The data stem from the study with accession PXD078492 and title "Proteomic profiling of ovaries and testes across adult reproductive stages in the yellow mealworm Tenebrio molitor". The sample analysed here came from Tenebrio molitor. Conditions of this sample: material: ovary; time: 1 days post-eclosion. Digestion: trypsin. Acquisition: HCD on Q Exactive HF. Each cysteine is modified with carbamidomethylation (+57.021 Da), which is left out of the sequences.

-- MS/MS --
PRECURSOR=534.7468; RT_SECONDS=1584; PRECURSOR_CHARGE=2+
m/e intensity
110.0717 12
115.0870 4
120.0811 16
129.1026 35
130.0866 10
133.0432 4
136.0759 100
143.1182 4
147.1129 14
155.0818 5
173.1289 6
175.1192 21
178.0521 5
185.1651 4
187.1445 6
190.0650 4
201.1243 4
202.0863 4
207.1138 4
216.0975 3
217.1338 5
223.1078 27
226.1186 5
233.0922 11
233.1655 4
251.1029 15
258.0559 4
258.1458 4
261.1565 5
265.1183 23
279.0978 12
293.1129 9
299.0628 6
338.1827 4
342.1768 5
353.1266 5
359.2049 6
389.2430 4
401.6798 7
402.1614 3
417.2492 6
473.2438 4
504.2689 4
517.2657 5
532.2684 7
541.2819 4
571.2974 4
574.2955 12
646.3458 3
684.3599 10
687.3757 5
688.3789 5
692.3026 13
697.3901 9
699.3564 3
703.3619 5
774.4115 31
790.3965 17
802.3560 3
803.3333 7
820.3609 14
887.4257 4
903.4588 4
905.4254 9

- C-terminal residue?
  Lysine, K.

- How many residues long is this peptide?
  A total of 10 residues.

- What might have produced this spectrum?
  YDSGAADLEK
Posterior probability: 99%

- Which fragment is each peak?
  - y(1)-H2O, 129.1026
- y(1)-NH3, 130.0866
- immonium Y, 136.0759
- y(1), 147.1129
- int SGA, 216.0975
- a(2), 251.1029
- y(2)-H2O, 258.1458
- b(2), 279.0978
- y(3), 389.2430
- y(4), 504.2689
- y(6), 646.3458
- y(7), 703.3619
- y(8), 790.3965
- y(9)-H2O, 887.4257
- y(9), 905.4254

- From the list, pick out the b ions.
  b2.